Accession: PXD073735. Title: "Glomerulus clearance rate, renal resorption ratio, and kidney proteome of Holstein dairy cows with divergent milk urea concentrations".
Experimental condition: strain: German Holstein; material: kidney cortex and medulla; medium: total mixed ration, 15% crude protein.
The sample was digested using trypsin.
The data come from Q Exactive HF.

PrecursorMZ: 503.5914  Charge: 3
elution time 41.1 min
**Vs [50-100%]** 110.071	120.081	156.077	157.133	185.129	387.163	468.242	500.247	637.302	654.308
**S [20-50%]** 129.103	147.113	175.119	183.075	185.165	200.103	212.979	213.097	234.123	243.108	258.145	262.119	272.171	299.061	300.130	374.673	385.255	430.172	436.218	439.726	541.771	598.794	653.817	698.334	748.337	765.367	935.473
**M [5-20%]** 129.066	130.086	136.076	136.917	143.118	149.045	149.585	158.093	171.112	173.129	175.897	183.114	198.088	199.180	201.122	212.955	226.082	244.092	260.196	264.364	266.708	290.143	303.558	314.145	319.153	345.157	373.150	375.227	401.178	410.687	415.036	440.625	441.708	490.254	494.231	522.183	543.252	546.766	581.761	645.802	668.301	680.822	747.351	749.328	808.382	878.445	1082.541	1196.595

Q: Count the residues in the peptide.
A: 14 residues in total.

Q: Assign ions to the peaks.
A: y1 +H at 156.077; y2 +G at 213.097; y3 +S at 300.130; y4 +S at 387.163; y5 +L at 500.247; y6 +H at 637.302; y6^2 at 319.153; y7 +Q at 765.367; y8 +L at 878.445; y8^2 at 439.726; y9 +G at 935.473; y9^2 at 468.242; y10 +F at 1082.541; y10^2 at 541.771; y11 +N at 1196.595; y11^2 at 598.794; y13^2 +AQ at 698.334; b2 +IA at 185.129; y7-H2O at 747.351; y7-NH3 at 748.337; y7-NH3^2 at 374.673; y12-H2O^2 at 653.817; y12-NH3^2 at 654.308; a2 at 157.133; int GL-CO at 143.118; int GL at 171.112; int LS-CO at 173.129; int LS-H2O at 183.114; int AQ at 200.103; int LS at 201.122; int NF-CO at 234.123; int QN at 243.108; int NF at 262.119; int AQN at 314.145; immonium H at 110.071; immonium F at 120.081

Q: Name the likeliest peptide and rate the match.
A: IAQNFGLQHLSSGH (prob. 0.99)

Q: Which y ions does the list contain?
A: y1, y2, y3, y4, y5, y6, y7, y8, y9, y10, y11 and y13.

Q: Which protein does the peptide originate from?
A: Adenylate kinase 4, mitochondrial (AK4, Q0VCP1), residues 25 to 38.

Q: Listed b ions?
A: b2.